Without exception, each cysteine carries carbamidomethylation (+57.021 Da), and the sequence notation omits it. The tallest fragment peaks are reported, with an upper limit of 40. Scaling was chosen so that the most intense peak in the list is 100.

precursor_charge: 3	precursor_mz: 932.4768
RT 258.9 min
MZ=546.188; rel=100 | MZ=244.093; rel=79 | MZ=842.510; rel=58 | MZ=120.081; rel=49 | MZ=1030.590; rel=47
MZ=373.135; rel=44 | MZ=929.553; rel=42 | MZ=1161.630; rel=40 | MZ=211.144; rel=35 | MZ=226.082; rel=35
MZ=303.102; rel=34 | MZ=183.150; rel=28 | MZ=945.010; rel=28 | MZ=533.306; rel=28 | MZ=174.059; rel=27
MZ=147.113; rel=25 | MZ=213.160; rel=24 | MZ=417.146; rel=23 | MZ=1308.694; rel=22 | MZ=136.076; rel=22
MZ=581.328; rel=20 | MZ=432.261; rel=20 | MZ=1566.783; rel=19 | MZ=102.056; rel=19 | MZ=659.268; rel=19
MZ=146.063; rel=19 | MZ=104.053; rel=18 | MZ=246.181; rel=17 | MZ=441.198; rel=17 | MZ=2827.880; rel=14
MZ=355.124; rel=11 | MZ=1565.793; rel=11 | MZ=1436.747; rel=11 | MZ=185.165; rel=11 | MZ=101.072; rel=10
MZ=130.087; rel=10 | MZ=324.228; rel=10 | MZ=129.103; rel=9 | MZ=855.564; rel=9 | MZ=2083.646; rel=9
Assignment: (ac)-MENEIFTPLLEQFMTSPLVTWVK - very high
Molecular formula: C130H199N27O37S2; Precursor error: +4.4 ppm; Explained intensity: 93%; Backbone bonds with an ion: 17 of 22; Protein's organism: Homo sapiens; Order not fixed by the main ion series: F6-T7, P8-L10, P17-V19
Peak annotations: 101.072 Q immonium; 102.056 E immonium; 104.053 M immonium; 120.081 F immonium; 129.103 y1-H2O; 130.087 y1-NH3; 146.063 a1; 147.113 y1; 174.059 b1; 183.150 int. PL-CO; 185.165 int. LV-CO; 211.144 int. PL; 213.160 int. LV; 226.082 int. EN-H2O; 244.093 int. EN; 246.181 y2; 303.102 b2; 324.228 int. PLL; 355.124 int. ENE-H2O; 373.135 int. ENE; 417.146 b3; 432.261 y3; 533.306 y4; 546.188 b4; 581.328 y10^2; 659.268 b5; 842.510 y7; 929.553 y8; 945.010 y16^2; 1030.590 y9; 1161.630 y10; 1308.694 y11; 1436.747 y12; 1565.793 y13; 1566.783 y13 M+1

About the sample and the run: Sample source (organism): Homo sapiens. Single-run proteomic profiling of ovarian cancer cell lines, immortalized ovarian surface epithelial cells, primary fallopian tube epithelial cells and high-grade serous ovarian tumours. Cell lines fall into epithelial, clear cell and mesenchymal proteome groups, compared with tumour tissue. Recorded for this sample: material: cell line; strain: TOV112DR. The peptides come from proteins digested with trypsin. Note that fragmentation was by HCD.